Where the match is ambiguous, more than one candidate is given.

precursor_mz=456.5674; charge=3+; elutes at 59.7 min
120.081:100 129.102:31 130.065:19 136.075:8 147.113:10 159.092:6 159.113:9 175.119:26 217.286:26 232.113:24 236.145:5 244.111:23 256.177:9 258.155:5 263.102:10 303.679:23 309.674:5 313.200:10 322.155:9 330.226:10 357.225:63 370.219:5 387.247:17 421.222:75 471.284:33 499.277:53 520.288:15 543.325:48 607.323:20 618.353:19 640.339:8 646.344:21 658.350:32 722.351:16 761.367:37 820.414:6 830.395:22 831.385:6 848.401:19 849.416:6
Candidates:
1. RVGWFDSVVM(ox)R (prob. 99%)
Mass error: -0.9 ppm; Bond coverage: 9 of 10; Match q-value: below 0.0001; From protein: Adenylosuccinate synthetase (purA, Q8DW14); Position in protein: 305-315; Measured neutral mass: 1366.680 Da; Residues the ladder does not order: R1-V2
Interpreted peaks:
120.081: b2-17^2
159.092: imm W
175.119: y1
256.177: b2
258.155: y2-64
263.102: internal FD
313.200: b3
322.155: y2
357.225: y3-64
421.222: y3
471.284: a4
499.277: b4
520.288: y4
543.325: y5-64
607.323: y5
618.353: a5
646.344: b5
658.350: y6-64
722.351: y6
761.367: b6
820.414: a7
830.395: b7-18
831.385: b7-17
848.401: b7

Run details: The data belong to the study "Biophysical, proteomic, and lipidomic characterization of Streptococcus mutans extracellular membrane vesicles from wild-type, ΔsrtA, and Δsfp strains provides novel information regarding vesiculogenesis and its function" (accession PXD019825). In terms of species, the sample is from Streptococcus mutans serotype C. Proteolytic enzyme: trypsin. Data acquired on Q Exactive HF.